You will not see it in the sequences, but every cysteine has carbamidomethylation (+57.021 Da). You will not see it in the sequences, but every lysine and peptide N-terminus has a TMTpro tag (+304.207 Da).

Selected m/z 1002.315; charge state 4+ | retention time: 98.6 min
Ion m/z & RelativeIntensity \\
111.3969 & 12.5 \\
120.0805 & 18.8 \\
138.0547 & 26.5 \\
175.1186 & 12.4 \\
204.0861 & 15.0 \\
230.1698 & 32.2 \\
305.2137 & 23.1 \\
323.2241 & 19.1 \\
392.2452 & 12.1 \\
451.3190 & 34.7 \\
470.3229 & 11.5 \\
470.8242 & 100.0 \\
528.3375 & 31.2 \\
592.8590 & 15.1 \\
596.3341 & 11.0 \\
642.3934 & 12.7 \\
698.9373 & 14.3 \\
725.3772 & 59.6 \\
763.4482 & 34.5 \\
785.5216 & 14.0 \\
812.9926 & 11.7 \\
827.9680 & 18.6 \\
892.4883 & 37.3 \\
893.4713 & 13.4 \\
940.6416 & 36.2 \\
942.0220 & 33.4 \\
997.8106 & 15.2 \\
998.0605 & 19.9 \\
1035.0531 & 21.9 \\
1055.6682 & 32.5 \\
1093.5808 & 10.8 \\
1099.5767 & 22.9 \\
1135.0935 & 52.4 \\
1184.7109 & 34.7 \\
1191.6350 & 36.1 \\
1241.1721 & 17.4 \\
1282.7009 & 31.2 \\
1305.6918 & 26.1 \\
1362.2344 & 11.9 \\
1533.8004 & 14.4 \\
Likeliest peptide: SGFEPASLKEEVGEEAIVELVEN[Deamidated]GKK, almost certain
Modified residues: deamidation on N23
Elemental formula: C154[13C]28H297N33[15N]8O57
Cleavages seen: 20 of 25
From protein: Myosin-9 (MYH9, P35579)
Residues: 39-64
Neutral mass: 4005.231 Da
Fragment matches: 120.0805 imm F; 305.2137 tag ion; 392.2452 b1; 451.3190 y1; 470.8242 y3^2; 528.3375 y4^2; 592.8590 y5^2; 596.3341 b3; 642.3934 y6^2; 698.9373 y7^2; 725.3772 b4; 763.4482 b9^2; 812.9926 y9^2; 827.9680 b10^2; 892.4883 b11^2; 893.4713 b6; 940.6416 y3; 942.0220 b12^2; 997.8106 precursor-H2O^4; 998.0605 precursor-NH3^4; 1035.0531 b14^2; 1055.6682 y4; 1093.5808 b8; 1099.5767 b15^2; 1135.0935 b16^2; 1184.7109 y5; 1191.6350 b17^2; 1241.1721 b18^2; 1305.6918 b19^2; 1362.2344 b20^2; 1533.8004 b23^2

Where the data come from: Sample: Homo sapiens. Protease used: trypsin. The measurements used Orbitrap Exploris 480 as the mass spectrometer and HCD for fragmentation.